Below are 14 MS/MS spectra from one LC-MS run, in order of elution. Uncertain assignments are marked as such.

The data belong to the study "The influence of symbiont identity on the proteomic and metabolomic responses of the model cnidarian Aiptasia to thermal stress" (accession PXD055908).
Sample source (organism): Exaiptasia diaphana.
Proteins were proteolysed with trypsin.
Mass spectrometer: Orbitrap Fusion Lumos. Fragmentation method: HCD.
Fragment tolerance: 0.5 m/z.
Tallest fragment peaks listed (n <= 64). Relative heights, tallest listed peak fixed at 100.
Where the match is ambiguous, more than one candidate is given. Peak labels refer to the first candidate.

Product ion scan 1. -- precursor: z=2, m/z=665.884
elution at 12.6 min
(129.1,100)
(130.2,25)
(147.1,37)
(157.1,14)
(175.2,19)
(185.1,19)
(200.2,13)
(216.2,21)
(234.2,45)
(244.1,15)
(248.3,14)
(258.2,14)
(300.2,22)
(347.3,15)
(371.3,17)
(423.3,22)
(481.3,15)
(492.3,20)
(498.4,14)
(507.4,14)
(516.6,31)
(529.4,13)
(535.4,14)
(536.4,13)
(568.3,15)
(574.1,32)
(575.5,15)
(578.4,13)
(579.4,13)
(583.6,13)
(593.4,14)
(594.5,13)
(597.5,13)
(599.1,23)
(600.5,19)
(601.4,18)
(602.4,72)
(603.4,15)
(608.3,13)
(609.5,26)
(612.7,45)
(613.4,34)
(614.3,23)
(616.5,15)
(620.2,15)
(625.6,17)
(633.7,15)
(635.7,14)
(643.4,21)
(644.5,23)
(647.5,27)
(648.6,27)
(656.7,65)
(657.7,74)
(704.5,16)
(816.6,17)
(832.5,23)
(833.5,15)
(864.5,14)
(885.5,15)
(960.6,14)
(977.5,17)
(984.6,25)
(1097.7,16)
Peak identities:
  147.1 y1
  234.2 y2
  347.3 y3
  575.5 y5
  704.5 y6
  832.5 y7
  960.6 y8
  516.6 y9^2+
  574.1 y10^2+
  185.1 b2
  300.2 b3
  371.3 b4
  885.5 b8
  984.6 b9
  1097.7 b10
  129.1 y1-18
  216.2 y2-18
  157.1 a2
  609.5 y11^2+ or b6-18
  656.7 prec-18^2+
  833.5 y7 iso1
Best candidate: LADAKKEEVISK [99%]
Formula: C58H103N15O20
Calculated mass: 1329.7504 Da
Measured neutral mass: 1329.753 Da

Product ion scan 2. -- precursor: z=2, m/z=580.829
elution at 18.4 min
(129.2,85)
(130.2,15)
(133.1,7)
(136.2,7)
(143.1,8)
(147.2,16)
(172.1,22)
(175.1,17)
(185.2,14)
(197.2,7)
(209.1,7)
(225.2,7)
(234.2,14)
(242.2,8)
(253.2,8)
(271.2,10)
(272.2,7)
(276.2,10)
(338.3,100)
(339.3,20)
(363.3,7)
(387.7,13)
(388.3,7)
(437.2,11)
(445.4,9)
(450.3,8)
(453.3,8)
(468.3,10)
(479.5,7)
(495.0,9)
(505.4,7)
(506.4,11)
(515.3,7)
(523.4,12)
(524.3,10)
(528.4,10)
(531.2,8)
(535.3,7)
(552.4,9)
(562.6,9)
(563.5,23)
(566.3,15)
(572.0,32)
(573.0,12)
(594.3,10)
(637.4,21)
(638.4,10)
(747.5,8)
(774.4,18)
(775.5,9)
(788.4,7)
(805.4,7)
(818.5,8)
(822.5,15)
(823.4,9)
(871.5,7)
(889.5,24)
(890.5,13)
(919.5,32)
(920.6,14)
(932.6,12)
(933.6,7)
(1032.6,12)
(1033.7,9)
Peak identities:
  147.2 y1
  234.2 y2
  363.3 y3
  747.5 y7
  818.5 y8
  919.5 y9
  1032.6 y10
  242.2 b2
  129.2 y1-18
  225.2 b2-17
  468.3 b5-17
  572.0 prec-18^2+
  920.6 y9 iso1
  1033.7 y10 iso1
Best candidate: KLTAAEALESK [99%]
Formula: C50H89N13O18
Calculated mass: 1159.6449 Da
Measured neutral mass: 1159.643 Da

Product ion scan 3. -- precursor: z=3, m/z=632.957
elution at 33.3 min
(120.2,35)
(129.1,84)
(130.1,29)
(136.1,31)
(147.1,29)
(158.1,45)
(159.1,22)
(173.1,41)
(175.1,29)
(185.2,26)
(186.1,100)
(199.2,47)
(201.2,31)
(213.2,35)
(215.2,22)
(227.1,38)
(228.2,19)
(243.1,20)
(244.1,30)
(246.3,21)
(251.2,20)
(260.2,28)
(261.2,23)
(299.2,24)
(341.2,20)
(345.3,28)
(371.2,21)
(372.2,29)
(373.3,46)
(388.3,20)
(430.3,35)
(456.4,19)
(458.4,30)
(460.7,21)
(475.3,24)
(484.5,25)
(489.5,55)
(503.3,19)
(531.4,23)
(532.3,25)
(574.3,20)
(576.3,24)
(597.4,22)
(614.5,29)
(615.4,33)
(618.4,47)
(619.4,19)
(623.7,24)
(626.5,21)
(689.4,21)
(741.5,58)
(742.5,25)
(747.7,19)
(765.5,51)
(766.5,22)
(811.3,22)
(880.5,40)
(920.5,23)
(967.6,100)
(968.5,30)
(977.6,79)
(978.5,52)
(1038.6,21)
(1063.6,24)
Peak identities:
  175.1 y1
  246.3 y2
  345.3 y3
  458.4 y4
  618.4 y5
  765.5 y6
  880.5 y7
  977.6 y8
  489.5 y8^2+
  597.4 y10^2+
  475.3 b4
  576.3 b5
  920.5 b8
  460.7 b8^2+
  120.2 imm(F)
  619.4 y5 iso1
  766.5 y6 iso1
  978.5 y8 iso1
Best candidate: AC(+57.02)KDTQTDPDFC(+57.02)IVAR [99%]
Formula: C78H125N23O28S2
Calculated mass: 1895.8506 Da
Measured neutral mass: 1895.849 Da

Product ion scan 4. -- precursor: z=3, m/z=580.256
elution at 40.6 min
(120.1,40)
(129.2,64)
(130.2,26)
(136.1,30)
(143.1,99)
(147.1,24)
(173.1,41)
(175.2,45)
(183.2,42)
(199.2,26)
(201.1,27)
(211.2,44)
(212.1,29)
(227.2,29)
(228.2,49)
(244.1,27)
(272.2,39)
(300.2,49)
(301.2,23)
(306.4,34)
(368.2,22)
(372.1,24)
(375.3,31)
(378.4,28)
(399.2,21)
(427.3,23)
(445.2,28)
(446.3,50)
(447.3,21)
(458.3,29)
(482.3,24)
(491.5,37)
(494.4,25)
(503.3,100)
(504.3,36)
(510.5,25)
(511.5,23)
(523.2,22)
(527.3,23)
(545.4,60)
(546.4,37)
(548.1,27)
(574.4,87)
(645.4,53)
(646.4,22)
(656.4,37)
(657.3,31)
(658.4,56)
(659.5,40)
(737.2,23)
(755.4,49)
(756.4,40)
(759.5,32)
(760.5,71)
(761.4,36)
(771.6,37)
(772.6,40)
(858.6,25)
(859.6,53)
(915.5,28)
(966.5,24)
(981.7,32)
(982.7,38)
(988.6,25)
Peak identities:
  175.2 y1
  446.3 y4
  545.4 y5
  658.4 y6
  129.2 b2
  244.1 b3
  375.3 b4
  368.2 b7^2+
  527.3 y5-18
  574.4 prec-18^3+
Best candidate: AGDMIC(+57.02)SEC(+57.02)GLVVGDR [95%]
Formula: C68H115N21O26S3
Calculated mass: 1737.7484 Da
Measured neutral mass: 1737.746 Da

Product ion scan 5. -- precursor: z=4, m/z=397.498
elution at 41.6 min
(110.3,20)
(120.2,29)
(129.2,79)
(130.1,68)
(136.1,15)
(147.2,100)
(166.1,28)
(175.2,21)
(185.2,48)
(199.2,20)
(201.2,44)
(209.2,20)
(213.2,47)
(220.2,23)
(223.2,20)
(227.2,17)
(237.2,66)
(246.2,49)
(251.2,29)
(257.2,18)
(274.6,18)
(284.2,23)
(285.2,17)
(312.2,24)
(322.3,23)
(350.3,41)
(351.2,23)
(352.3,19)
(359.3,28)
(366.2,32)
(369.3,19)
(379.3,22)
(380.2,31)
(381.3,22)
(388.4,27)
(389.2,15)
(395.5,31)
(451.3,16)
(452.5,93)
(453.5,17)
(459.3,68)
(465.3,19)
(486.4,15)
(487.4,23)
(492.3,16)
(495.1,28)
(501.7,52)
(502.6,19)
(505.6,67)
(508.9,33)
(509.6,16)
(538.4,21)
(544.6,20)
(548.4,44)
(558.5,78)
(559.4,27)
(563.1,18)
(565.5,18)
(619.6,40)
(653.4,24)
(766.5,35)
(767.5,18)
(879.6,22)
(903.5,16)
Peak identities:
  147.2 y1
  246.2 y2
  359.3 y3
  505.6 y9^2+
  563.1 y10^2+
  619.6 y11^2+
  459.3 y12^3+
  213.2 b2
  350.3 b3
  501.7 b9^2+
  558.5 b10^2+
  129.2 y1-18
  185.2 a2
  322.3 a3
  492.3 y13^3+ or b9-18^2+
  110.3 imm(H)
Best candidate: IVHLDVRPANILVK [98%]
Formula: C73H127N21O18
Calculated mass: 1585.9668 Da
Measured neutral mass: 1585.963 Da

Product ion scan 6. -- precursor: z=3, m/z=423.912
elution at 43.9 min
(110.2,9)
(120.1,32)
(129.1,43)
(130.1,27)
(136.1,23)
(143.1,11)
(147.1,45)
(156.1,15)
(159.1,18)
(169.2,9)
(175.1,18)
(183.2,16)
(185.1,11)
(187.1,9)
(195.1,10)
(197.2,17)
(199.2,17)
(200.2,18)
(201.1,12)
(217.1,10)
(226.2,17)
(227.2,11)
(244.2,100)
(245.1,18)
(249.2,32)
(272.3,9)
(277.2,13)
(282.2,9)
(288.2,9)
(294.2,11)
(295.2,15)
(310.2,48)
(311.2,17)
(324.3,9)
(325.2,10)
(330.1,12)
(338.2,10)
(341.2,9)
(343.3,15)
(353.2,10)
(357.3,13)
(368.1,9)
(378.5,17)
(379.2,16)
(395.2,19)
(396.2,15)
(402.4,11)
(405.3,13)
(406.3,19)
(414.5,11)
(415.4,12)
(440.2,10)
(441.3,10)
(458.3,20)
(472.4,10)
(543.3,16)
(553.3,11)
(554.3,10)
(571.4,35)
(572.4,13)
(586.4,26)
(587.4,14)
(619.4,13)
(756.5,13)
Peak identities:
  147.1 y1
  244.2 y2
  343.3 y3
  586.4 y5
  200.2 b2
  458.3 b4
  129.1 y1-18
  226.2 y2-18
  183.2 b2-17
  553.3 b5-18 or b10-18^2+
  571.4 b5 or y10^2+
  159.1 imm(W)
Best candidate: KAEEILGWVPK [95%]
Formula: C60H96N14O16
Calculated mass: 1268.7129 Da
Measured neutral mass: 1268.714 Da

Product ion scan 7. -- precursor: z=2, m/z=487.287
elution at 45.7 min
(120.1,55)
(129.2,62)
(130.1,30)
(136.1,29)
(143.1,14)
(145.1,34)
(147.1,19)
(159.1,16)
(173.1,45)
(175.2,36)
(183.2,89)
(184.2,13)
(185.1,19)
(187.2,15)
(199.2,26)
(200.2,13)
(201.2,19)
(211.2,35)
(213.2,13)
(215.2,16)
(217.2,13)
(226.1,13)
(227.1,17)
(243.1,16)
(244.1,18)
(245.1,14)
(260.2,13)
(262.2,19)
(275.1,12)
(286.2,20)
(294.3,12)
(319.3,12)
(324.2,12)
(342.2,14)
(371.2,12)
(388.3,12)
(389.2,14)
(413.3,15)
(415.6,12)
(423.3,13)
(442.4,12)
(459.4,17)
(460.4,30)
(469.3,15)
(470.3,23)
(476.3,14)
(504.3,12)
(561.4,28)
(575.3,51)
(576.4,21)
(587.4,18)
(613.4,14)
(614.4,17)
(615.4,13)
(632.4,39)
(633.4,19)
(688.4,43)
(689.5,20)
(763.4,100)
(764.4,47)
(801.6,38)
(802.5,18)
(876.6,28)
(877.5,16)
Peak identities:
  175.2 y1
  389.2 y3
  460.4 y4
  575.3 y5
  688.4 y6
  801.6 y7
  173.1 b2
  286.2 b3
  442.4 y4-18
  145.1 a2
  576.4 y5 iso1
  689.5 y6 iso1
  802.5 y7 iso1
Best candidate: TALIDALTR [95%]
Formula: C42H76N12O14
Calculated mass: 972.5604 Da
Measured neutral mass: 972.559 Da

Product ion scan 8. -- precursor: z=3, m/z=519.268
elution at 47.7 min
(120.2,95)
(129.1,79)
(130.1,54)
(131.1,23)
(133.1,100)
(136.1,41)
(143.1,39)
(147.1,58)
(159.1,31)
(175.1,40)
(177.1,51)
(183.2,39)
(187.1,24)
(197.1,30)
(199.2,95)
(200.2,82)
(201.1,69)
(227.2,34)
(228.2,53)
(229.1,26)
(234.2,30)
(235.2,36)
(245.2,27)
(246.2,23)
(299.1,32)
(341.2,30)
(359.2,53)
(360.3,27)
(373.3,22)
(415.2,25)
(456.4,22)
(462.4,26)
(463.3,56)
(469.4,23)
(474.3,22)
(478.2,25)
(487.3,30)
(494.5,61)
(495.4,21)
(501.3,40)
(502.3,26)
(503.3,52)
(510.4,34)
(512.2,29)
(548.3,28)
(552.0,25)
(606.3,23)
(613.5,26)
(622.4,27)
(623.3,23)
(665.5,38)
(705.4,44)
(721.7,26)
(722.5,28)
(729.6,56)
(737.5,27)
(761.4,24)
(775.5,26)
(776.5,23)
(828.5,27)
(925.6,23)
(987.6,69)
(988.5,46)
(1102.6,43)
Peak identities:
  147.1 y1
  761.4 y5
  987.6 y7
  494.5 y7^2+
  1102.6 y8
  552.0 y8^2+
  665.5 y10^2+
  227.2 b2
  341.2 b3
  705.4 b11^2+
  129.1 y1-18
  478.2 y3-18
  606.3 y4-18
  199.2 a2
  136.1 imm(Y)
  159.1 imm(W)
  988.5 y7 iso1
Best candidate: ILNIDPEHQWYK [90%]
Formula: C73H106N18O20
Calculated mass: 1554.7831 Da
Measured neutral mass: 1554.782 Da

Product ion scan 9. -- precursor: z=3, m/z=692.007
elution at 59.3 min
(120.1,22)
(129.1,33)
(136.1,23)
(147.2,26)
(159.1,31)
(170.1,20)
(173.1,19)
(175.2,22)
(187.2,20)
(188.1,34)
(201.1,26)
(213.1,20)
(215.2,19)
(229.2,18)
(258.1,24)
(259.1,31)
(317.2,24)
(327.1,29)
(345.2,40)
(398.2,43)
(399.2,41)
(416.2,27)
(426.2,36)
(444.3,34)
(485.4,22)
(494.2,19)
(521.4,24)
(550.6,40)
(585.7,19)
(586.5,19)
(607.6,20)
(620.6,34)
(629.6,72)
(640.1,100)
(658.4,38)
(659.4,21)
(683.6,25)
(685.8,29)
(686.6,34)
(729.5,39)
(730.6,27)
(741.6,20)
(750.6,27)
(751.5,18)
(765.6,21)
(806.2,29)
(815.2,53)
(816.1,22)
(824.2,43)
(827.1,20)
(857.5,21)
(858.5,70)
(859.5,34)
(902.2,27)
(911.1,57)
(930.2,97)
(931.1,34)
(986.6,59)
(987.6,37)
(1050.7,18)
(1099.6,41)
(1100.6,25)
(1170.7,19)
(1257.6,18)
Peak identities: nothing assigned
Best candidate: unknown
Measured neutral mass: 2072.999 Da

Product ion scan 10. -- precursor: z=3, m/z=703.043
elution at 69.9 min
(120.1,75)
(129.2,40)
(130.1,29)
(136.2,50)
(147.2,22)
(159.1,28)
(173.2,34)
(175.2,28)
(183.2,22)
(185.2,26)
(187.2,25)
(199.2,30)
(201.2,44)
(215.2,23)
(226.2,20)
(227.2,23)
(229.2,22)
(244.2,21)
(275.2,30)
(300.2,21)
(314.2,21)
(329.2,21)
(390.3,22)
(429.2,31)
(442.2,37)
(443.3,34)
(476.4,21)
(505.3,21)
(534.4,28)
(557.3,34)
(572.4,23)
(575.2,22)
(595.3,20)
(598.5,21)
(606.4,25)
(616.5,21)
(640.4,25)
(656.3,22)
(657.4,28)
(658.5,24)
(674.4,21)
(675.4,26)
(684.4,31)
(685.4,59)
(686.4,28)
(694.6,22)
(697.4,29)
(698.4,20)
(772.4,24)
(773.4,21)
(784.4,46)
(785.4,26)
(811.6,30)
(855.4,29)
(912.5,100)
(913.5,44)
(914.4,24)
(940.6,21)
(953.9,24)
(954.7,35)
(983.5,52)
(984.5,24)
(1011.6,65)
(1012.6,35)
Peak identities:
  175.2 y1
  534.4 y4
  697.4 y5
  784.4 y6
  855.4 y7
  912.5 y8
  983.5 y9
  201.2 b2
  940.6 b8
  1011.6 b9
  598.5 b11^2+
  183.2 b2-18
  173.2 a2
  120.1 imm(F)
  136.2 imm(Y)
  785.4 y6 iso1
  913.5 y8 iso1
  984.5 y9 iso1
  1012.6 b9 iso1
Best candidate: AEPIRILFALAGASYTEER [99%]
Formula: C95H151N25O29
Calculated mass: 2106.1110 Da
Measured neutral mass: 2106.107 Da

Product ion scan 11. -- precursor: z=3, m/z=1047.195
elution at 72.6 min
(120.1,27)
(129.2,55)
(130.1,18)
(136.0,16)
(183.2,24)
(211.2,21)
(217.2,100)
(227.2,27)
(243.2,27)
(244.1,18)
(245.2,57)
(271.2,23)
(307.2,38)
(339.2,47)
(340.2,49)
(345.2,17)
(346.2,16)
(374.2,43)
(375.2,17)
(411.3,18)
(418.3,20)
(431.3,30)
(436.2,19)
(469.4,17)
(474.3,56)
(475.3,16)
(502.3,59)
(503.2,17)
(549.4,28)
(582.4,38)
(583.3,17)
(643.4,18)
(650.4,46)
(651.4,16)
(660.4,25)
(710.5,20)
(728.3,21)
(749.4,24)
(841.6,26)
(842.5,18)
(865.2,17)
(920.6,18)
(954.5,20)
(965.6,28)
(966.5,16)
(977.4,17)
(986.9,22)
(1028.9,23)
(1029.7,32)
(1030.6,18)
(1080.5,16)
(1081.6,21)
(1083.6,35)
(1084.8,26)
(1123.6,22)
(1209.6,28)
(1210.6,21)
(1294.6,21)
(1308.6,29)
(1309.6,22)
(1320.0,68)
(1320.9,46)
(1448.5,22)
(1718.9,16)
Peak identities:
  502.3 y4
  549.4 y9^2+
  243.2 b2
  920.6 b8
  965.6 b17^2+
  1320.0 b23^2+
  129.2 y1-18
  1080.5 y9-17
  374.2 y3 or b3
  120.1 imm(F)
  136.0 imm(Y)
Best candidate: LEMEGC(+57.02)SLVKSSSNRHNIFYSVVQLNK [90%]
Formula: C135H219N39O43S2
Calculated mass: 3138.5590 Da
Measured neutral mass: 3138.563 Da

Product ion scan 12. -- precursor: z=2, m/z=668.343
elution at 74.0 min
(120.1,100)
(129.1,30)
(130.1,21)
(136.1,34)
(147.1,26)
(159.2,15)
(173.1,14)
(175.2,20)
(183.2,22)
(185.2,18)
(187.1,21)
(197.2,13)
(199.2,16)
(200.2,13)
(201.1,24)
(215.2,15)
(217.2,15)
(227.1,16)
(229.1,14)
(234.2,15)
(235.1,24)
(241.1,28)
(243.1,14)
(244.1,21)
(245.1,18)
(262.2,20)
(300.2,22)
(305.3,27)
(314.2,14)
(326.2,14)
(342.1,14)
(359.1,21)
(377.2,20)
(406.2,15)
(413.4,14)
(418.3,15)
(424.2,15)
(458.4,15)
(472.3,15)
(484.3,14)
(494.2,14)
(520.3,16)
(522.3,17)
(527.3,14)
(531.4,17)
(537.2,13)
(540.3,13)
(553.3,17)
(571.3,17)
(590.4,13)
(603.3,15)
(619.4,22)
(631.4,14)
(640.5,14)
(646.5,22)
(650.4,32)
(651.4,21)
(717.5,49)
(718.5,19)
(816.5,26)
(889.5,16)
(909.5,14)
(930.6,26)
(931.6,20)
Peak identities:
  147.1 y1
  234.2 y2
  305.3 y3
  418.3 y4
  531.4 y5
  646.5 y6
  717.5 y7
  816.5 y8
  930.6 y9
  406.2 b3
  520.3 b4
  619.4 b5
  217.2 y2-17
  241.1 b2-18
  120.1 imm(F)
  718.5 y7 iso1
  931.6 y9 iso1
Best candidate: (+42.01)-TDFNVADLIASK [98%]
Formula: C59H94N14O21
Calculated mass: 1334.6718 Da
Measured neutral mass: 1334.671 Da

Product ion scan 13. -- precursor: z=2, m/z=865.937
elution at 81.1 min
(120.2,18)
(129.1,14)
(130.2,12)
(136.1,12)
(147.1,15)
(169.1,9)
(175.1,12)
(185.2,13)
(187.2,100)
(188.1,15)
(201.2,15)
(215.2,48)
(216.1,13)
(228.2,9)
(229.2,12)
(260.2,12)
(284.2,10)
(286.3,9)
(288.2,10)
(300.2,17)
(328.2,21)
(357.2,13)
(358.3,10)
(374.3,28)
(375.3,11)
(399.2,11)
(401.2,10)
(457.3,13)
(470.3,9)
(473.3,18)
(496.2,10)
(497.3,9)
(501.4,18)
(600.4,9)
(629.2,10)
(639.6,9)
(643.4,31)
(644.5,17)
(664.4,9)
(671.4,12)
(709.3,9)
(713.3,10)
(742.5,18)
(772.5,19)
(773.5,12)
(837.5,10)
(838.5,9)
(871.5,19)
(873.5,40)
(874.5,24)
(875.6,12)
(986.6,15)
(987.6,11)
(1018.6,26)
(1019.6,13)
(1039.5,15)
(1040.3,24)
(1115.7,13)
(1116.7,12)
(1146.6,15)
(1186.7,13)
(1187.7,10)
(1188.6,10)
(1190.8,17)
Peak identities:
  175.1 y1
  288.2 y2
  501.4 y4
  600.4 y5
  671.4 y6
  742.5 y7
  871.5 y8
  1018.6 y9
  1146.6 y10
  229.2 b2
  328.2 b3
  457.3 b4
  713.3 b6
  201.2 a2
  300.2 a3
  120.2 imm(F)
  1019.6 y9 iso1
Best candidate: (+42.01)-ADVEQQFEAAVNVIR [99%]
Formula: C75H119N21O26
Calculated mass: 1729.8635 Da
Measured neutral mass: 1729.859 Da

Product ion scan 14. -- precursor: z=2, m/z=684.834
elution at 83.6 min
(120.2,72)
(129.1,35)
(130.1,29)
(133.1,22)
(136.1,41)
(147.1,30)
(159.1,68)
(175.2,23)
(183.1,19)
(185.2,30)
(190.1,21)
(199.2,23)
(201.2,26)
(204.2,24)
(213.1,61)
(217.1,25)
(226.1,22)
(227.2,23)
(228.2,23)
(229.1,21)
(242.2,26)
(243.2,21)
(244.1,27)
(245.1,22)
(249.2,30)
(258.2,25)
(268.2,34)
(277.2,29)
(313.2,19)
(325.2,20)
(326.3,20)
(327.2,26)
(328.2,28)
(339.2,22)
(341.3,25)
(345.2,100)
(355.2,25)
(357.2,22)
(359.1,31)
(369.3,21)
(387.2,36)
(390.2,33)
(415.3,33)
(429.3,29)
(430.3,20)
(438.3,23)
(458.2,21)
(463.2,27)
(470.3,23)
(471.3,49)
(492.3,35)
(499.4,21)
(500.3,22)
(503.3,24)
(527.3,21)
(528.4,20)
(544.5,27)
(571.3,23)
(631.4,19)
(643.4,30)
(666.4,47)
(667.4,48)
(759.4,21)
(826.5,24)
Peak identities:
  133.1 y1
  345.2 y3
  492.3 y4
  759.4 y7
  277.2 b2
  463.2 b3
  327.2 y3-18
  328.2 y3-17
  249.2 a2
  120.2 imm(F)
  136.1 imm(Y)
  159.1 imm(W)
Best candidate: LYWFPGLFPDN [70%]
Measured neutral mass: 1367.653 Da